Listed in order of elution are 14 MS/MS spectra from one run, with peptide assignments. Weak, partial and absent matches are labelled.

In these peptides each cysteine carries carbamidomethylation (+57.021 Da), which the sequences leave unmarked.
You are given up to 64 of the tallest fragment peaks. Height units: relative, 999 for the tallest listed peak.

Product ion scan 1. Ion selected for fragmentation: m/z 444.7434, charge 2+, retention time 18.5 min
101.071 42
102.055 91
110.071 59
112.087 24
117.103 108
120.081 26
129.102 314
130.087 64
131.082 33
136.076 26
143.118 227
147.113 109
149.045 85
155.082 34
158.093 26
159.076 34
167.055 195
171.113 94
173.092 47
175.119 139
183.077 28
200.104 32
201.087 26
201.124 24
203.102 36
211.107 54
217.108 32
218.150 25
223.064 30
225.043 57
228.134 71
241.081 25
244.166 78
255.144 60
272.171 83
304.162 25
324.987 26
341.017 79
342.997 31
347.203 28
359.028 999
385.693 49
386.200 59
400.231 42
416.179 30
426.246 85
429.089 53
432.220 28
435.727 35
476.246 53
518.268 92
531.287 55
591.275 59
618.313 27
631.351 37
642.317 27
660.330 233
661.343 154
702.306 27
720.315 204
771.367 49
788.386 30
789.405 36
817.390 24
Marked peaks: 147.113 is y1 +K, 661.343 is y6, 789.405 is y7 +Q, 228.134 is b2 +VQ, 129.102 is y1-H2O, 130.087 is y1-NH3, 386.200 is y7-H2O²⁺, 211.107 is b2-NH3, 101.071 is Imm-Q, 102.055 is Imm-E
Candidate: VQTANEVK - highly likely
PTMs: none | Theoretical neutral mass: 887.4712 Da | Intensity explained: 19% | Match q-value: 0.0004

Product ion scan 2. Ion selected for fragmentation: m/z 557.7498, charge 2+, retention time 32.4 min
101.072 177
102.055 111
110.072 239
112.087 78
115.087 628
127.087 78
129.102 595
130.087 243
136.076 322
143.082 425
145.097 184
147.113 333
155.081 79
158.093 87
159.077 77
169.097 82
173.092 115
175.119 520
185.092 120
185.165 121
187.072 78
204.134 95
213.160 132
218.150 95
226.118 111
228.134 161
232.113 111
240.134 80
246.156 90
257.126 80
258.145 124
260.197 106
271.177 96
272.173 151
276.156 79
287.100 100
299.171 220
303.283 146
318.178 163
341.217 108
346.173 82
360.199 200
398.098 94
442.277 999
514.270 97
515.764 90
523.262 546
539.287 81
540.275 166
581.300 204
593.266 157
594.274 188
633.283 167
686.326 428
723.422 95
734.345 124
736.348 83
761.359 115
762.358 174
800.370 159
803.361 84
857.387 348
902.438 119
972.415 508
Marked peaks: 175.119 is y1 +R, 246.156 is y2 +A, 360.199 is y3 +N, 523.262 is y4 +Y, 686.326 is y5 +Y, 800.370 is y6 +N, 857.387 is y7 +G, 972.415 is y8 +D, 143.082 is b2 +AA, 158.093 is y1-NH3, 115.087 is a2, 287.100 is DGN internal, 112.087 is Imm-R-NH3, 136.076 is Imm-Y
Candidate: AADGNYYNAR - almost certain
PTMs: none | Theoretical neutral mass: 1113.4839 Da | Intensity explained: 36% | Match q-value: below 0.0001

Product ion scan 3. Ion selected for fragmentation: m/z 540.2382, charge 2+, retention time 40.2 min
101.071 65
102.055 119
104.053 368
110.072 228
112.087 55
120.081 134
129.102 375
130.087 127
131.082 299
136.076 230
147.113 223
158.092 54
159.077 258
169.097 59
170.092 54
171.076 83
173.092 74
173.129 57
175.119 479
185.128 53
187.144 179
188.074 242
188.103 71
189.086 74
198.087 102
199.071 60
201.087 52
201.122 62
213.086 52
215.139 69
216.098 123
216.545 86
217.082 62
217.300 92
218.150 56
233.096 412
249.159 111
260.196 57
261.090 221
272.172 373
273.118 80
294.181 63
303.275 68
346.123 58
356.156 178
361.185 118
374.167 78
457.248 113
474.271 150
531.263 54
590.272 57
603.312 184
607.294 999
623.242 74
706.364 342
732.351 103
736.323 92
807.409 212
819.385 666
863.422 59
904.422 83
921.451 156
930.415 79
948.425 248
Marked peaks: 175.119 is y1 +R, 361.185 is y3 +AD, 474.271 is y4 +L, 603.312 is y5 +E, 732.351 is y6 +E, 819.385 is y7 +S, 948.425 is y8 +E, 261.090 is b2 +ME, 158.092 is y1-NH3, 273.118 is y2-NH3, 457.248 is y4-NH3, 930.415 is y8-H2O, 233.096 is a2, 346.123 is ESE internal, 102.055 is Imm-E, 104.053 is Imm-M, 112.087 is Imm-R-NH3
Candidate: MESEELADR - almost certain
PTMs: none | Theoretical neutral mass: 1078.4601 Da | Intensity explained: 34% | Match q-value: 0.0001

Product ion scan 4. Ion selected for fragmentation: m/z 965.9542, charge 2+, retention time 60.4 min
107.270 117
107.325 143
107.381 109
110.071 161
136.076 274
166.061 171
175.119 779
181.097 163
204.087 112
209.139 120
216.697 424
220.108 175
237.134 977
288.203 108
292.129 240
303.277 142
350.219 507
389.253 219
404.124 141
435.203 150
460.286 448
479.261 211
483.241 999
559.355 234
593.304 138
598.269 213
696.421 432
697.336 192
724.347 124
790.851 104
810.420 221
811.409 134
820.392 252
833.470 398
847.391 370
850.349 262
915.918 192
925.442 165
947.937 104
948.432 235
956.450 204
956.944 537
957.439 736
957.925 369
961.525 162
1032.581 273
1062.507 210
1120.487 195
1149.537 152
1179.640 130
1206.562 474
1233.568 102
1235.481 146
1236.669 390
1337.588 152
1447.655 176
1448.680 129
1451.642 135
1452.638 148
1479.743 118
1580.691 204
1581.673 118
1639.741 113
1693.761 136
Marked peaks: 175.119 is y1 +R, 288.203 is y2 +I, 389.253 is y3 +T, 460.286 is y4 +A, 559.355 is y5 +V, 696.421 is y6 +H, 833.470 is y7 +H, 961.525 is y8 +Q, 1032.581 is y9 +A, 1179.640 is y10 +F, 1236.669 is y11 +G, 1479.743 is y13 +NE, 820.392 is y14²⁺ +C, 292.129 is b2 +YQ, 1235.481 is b10, 956.944 is parent-H2O²⁺, 957.439 is parent-NH3²⁺, 404.124 is CNE internal, 110.071 is Imm-H, 136.076 is Imm-Y
Candidate: YQCNEGFAQHHVATIR - almost certain
PTMs: only the fixed ones | Theoretical neutral mass: 1929.8904 Da | Intensity explained: 38% | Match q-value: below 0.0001
Likely interfering peptide: VHLENMGSHDIVDGNHR, 2+, precursor 965.45. Ions: 237.134 is b2, 350.219 is b3, 479.261 is b4, 483.241 is y4, 593.304 is b5, 598.269 is y5, 697.336 is y6, 724.347 is b6, 810.420 is y7, 1062.507 is y9, 1120.487 is b10, 1149.537 is y10, 1206.562 is y11, 1233.568 is b11, 1447.655 is b13, 1451.642 is y13, 1580.691 is y14, 1693.761 is y15

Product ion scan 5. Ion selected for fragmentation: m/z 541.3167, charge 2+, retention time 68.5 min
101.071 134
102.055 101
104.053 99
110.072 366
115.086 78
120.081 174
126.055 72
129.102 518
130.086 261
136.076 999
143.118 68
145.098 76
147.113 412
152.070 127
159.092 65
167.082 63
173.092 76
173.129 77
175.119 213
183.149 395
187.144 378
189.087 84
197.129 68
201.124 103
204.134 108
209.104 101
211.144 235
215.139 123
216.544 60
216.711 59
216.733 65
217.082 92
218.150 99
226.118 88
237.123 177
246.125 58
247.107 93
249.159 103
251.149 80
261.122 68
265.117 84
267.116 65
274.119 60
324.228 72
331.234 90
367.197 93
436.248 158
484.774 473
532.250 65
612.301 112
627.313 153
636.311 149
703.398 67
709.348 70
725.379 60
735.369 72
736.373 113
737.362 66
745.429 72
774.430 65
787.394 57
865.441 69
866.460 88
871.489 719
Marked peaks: 147.113 is y1 +K, 703.398 is y6, 774.430 is y7 +A, 871.489 is y8 +P, 436.248 is y8²⁺, 484.774 is y9²⁺ +P, 211.144 is b2 +LP, 129.102 is y1-H2O, 130.086 is y1-NH3, 183.149 is a2, 612.301 is PASEQV internal, 101.071 is Imm-Q, 102.055 is Imm-E
Candidate: LPPASEQVIK - almost certain
PTMs: none | Theoretical neutral mass: 1080.6179 Da | Intensity explained: 38% | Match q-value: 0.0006

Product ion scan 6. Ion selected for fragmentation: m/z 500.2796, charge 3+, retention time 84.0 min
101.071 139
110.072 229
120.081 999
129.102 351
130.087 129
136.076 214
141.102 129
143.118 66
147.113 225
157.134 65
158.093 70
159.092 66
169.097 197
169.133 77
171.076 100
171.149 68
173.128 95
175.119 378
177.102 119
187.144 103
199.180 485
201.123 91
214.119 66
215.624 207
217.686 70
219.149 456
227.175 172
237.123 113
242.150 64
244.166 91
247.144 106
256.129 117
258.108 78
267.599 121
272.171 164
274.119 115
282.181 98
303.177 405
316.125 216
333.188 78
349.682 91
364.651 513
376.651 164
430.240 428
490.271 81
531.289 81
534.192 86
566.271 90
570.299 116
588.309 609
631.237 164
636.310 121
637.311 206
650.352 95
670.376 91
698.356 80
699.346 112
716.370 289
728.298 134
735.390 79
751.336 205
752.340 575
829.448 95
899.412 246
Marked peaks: 175.119 is y1 +R, 333.188 is y3 +AS, 430.240 is y4 +P, 215.624 is y4²⁺, 531.289 is y5 +T, 588.309 is y6 +G, 716.370 is y7 +Q, 829.448 is y8 +L, 227.175 is b2 +LL, 670.376 is b7, 158.093 is y1-NH3, 570.299 is y6-H2O, 698.356 is y7-H2O, 699.346 is y7-NH3, 349.682 is y7-H2O²⁺, 490.271 is y10-H2O²⁺, 199.180 is a2, 256.129 is SPA internal, 282.181 is PAL internal, 101.071 is Imm-Q
Candidate: LLSTSPALQGTPASR - almost certain
PTMs: none | Theoretical neutral mass: 1497.8151 Da | Intensity explained: 32% | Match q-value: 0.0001

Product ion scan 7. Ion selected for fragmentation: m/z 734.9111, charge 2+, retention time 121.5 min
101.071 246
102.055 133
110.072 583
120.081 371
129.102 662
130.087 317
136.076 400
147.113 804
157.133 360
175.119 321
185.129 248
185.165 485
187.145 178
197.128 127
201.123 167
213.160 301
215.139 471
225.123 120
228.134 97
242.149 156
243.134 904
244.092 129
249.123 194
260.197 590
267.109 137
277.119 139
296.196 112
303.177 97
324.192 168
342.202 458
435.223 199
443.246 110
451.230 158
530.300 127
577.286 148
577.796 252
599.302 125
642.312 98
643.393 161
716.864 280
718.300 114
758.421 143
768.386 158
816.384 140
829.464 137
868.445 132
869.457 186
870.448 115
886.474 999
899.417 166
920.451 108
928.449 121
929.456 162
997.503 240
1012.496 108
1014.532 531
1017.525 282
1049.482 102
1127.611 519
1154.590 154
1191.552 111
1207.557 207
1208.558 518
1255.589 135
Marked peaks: 175.119 is y1 +R, 303.177 is y2 +Q, 530.300 is y4 +NL, 643.393 is y5 +I, 758.421 is y6 +D, 886.474 is y8 +GA, 1014.532 is y9 +Q, 1127.611 is y10 +L, 243.134 is b2 +EL, 342.202 is b3 +V, 869.457 is y8-NH3, 435.223 is y8-NH3²⁺, 997.503 is y9-NH3, 225.123 is b2-H2O, 324.192 is b3-H2O, 102.055 is a1, 215.139 is a2, 244.092 is GAD internal, 101.071 is Imm-Q
Candidate: ELVLQGADINLQR - almost certain
PTMs: none | Theoretical neutral mass: 1467.8045 Da | Intensity explained: 37% | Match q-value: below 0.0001

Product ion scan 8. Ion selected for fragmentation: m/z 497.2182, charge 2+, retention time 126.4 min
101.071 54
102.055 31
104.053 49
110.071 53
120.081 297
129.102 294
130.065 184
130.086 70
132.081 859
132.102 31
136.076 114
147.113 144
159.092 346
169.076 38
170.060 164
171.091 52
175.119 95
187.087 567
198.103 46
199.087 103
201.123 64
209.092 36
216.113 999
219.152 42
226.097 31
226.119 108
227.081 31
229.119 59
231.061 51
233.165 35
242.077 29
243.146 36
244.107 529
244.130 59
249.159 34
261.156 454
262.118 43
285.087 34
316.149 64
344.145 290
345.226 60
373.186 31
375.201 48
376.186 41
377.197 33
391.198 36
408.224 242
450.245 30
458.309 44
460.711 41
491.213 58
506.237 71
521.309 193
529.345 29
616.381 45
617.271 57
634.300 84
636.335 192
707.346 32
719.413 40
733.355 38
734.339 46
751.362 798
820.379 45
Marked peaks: 175.119 is y1 +R, 377.197 is y3 +AM, 506.237 is y4 +E, 634.300 is y5 +Q, 820.379 is y6 +W, 617.271 is y5-NH3, 101.071 is Imm-Q, 102.055 is Imm-E, 104.053 is Imm-M, 159.092 is Imm-W
Candidate: (ac)-MWQEAMR - highly likely
PTMs: acetylation on the N-terminus | Theoretical neutral mass: 992.4208 Da | Intensity explained: 10% | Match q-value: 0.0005

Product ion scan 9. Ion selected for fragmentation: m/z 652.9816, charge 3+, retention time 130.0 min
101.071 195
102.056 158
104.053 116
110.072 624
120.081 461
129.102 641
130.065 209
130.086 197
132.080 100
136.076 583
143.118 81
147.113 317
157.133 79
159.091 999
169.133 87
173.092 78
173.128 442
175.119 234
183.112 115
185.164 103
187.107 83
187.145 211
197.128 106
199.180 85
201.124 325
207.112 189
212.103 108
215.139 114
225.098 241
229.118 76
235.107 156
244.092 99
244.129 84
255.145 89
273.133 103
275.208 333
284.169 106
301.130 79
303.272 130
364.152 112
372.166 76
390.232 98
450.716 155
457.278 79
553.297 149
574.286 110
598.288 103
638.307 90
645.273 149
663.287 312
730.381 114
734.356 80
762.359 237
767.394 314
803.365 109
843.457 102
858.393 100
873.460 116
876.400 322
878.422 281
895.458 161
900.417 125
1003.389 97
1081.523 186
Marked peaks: 147.113 is y1 +K, 275.208 is y2 +K, 390.232 is y3 +D, 553.297 is y4 +Y, 767.394 is y6 +DV, 895.458 is y7 +Q, 1081.523 is y8 +W, 598.288 is y9²⁺ +N, 225.098 is b2 +HS, 372.166 is b3 +F, 663.287 is b6 +FSG, 762.359 is b7 +V, 876.400 is b8 +N, 129.102 is y1-H2O, 130.086 is y1-NH3, 187.107 is y3-NH3²⁺, 878.422 is y7-NH3, 645.273 is b6-H2O, 858.393 is b8-H2O, 734.356 is a7, 207.112 is SF-CO internal, 235.107 is SF internal, 244.092 is QD internal, 244.129 is DK internal, 273.133 is NW-CO internal, 301.130 is NW internal, 101.071 is Imm-Q, 110.072 is Imm-H, 120.081 is Imm-F, 136.076 is Imm-Y, 159.091 is Imm-W
Candidate: HSFFSGVNWQDVYDKK - almost certain
PTMs: none | Theoretical neutral mass: 1955.9166 Da | Intensity explained: 65% | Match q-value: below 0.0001

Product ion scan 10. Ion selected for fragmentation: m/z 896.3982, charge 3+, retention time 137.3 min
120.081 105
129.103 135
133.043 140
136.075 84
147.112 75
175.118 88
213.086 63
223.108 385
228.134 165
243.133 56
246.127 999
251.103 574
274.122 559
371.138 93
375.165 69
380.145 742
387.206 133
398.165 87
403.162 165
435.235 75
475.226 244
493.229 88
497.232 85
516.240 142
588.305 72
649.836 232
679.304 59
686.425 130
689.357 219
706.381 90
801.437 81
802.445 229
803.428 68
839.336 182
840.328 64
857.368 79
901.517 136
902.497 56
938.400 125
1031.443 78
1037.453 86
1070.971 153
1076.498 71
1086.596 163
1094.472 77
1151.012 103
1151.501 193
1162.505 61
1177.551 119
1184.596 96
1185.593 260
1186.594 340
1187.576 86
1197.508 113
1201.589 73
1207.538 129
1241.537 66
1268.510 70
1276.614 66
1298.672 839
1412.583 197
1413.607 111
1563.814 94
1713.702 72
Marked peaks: 147.112 is y1 +K, 435.235 is y3 +CK, 679.304 is y5 +ED, 839.336 is y6 +C, 938.400 is y7 +V, 1197.508 is y9 +CV, 1412.583 is y12 +GSA, 857.368 is y15²⁺ +GML, 1070.971 is y19²⁺, 1151.012 is y20²⁺ +C, 1207.538 is y21²⁺ +L, 274.122 is b2 +CI, 387.206 is b3 +L, 1162.505 is b10, 129.103 is y1-H2O, 133.043 is a1, 246.127 is a2
Candidate: CILCGEQLGMLGSACVVCEDCKK - almost certain
PTMs: only the fixed ones | Theoretical neutral mass: 2686.1715 Da | Intensity explained: 30% | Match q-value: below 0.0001

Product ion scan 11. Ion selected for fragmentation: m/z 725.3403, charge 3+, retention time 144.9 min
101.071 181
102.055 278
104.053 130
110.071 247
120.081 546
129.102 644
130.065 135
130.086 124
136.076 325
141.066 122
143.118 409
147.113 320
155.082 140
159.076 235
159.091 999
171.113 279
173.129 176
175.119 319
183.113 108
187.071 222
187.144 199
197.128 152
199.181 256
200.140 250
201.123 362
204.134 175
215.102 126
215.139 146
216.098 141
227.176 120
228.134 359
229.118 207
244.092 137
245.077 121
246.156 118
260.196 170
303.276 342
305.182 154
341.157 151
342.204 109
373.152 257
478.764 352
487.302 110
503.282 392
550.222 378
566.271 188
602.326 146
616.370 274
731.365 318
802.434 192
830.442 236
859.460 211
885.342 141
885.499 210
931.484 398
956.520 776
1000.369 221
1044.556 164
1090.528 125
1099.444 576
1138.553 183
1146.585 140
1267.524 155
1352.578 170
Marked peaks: 147.113 is y1 +K, 260.196 is y2 +L, 503.282 is y5 +GGE, 616.370 is y6 +L, 859.460 is y8 +GW, 956.520 is y9 +P, 478.764 is y9²⁺, 187.071 is b2 +GE, 373.152 is b3 +W, 129.102 is y1-H2O, 130.086 is y1-NH3, 159.076 is a2, 228.134 is LGG internal, 244.092 is GGE internal, 101.071 is Imm-Q, 102.055 is Imm-E, 159.091 is Imm-W
Candidate: GEWVDESQTGEPGWLGGELK - highly likely
PTMs: none | Theoretical neutral mass: 2172.9964 Da | Intensity explained: 37% | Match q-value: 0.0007

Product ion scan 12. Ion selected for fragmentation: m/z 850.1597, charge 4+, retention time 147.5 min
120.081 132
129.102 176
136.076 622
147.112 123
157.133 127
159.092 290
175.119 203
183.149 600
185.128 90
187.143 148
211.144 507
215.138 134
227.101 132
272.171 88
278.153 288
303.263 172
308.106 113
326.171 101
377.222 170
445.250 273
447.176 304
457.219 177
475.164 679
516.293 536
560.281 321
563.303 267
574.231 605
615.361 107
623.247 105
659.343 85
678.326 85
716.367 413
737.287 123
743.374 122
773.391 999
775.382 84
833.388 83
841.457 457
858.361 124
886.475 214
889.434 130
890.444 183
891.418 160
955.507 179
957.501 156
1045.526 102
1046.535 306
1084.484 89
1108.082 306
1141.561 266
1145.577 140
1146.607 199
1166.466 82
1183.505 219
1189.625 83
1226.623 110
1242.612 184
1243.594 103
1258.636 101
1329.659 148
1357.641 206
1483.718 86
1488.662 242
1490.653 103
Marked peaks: 175.119 is y1 +R, 445.250 is y4 +GNV, 560.281 is y5 +D, 659.343 is y6 +V, 716.367 is y7 +G, 773.391 is y8 +G, 886.475 is y9 +I, 957.501 is y10 +A, 1329.659 is y14, 1108.082 is y23²⁺, 308.106 is b2 +CF, 623.247 is b5 +SID, 737.287 is b6 +N, 1166.466 is b10-NH3, 326.171 is PEV internal, 120.081 is Imm-F, 136.076 is Imm-Y
Candidate: CFSIDNPGYEPEVVAVHPGGDTVAIGGVDGNVR - highly likely
PTMs: only the fixed ones | Theoretical neutral mass: 3396.6045 Da | Intensity explained: 31% | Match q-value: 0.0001

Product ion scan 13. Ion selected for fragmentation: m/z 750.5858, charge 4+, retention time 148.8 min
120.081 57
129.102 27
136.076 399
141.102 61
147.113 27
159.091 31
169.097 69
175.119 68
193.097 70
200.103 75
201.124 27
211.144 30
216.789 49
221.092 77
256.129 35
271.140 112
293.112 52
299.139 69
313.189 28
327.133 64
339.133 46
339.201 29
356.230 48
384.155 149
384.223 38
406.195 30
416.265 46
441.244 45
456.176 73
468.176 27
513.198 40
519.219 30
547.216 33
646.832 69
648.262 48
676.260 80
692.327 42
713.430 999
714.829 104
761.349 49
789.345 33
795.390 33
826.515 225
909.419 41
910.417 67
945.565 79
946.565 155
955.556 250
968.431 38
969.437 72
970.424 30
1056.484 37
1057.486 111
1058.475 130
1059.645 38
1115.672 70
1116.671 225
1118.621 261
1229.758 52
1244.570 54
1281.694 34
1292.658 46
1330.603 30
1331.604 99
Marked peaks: 175.119 is y1 +R, 969.437 is y8, 1292.658 is y11 +PLI, 646.832 is y11²⁺, 692.327 is b6, 968.431 is b8 +FE, 120.081 is Imm-F, 136.076 is Imm-Y
Candidate: DGKDYIFEVM(ox)DCSMPLIGEHQVEDR - less likely; or DGKDYIFEVMDCSM(ox)PLIGEHQVEDR - less likely
These differ only in where the modification sits.
Likely interfering peptide: GYYYEIPSIGAIR, 2+, precursor 751.39. Ions: 221.092 is b2, 384.155 is b3, 547.216 is b4, 676.260 is b5, 713.430 is y7, 789.345 is b6, 826.515 is y8, 955.556 is y9, 1118.621 is y10

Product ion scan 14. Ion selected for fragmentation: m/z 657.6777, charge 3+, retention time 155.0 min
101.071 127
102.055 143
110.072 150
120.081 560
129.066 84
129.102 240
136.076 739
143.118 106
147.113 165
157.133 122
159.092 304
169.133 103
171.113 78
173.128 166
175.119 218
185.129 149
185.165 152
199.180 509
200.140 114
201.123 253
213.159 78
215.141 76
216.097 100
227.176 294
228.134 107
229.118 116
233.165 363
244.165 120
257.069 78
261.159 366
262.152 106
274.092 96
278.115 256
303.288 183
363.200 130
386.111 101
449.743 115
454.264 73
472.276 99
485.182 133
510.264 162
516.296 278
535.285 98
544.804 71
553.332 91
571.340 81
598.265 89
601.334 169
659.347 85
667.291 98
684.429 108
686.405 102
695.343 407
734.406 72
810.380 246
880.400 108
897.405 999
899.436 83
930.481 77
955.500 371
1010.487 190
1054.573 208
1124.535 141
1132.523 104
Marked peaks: 175.119 is y1 +R, 262.152 is y2 +S, 363.200 is y3 +T, 510.264 is y4 +F, 695.343 is y6 +GQ, 810.380 is y7 +D, 897.405 is y8 +S, 1010.487 is y9 +I, 1124.535 is y10 +N, 227.176 is b2 +IL, 472.276 is b5 +ASS, 684.429 is b7 +LV, 454.264 is b5-H2O, 199.180 is a2, 157.133 is LA-CO internal, 173.128 is SL-CO internal, 185.129 is LA internal, 185.165 is LV-CO internal, 200.140 is NI-CO internal, 201.123 is SL internal, 213.159 is LV internal, 228.134 is NI internal, 278.115 is YN internal, 101.071 is Imm-Q, 120.081 is Imm-F, 136.076 is Imm-Y
Candidate: ILASSLVYNISDGQFTSR - almost certain
PTMs: none | Theoretical neutral mass: 1970.0109 Da | Intensity explained: 55% | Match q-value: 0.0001

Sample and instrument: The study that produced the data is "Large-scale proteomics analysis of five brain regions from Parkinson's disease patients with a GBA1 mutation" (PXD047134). Sampled organism(s): Homo sapiens. Recorded for this sample: material: brain tissue; clinical group: idiopathic Parkinson's disease. Proteins were cut into peptides with trypsin. These are HCD spectra acquired on Q Exactive HF.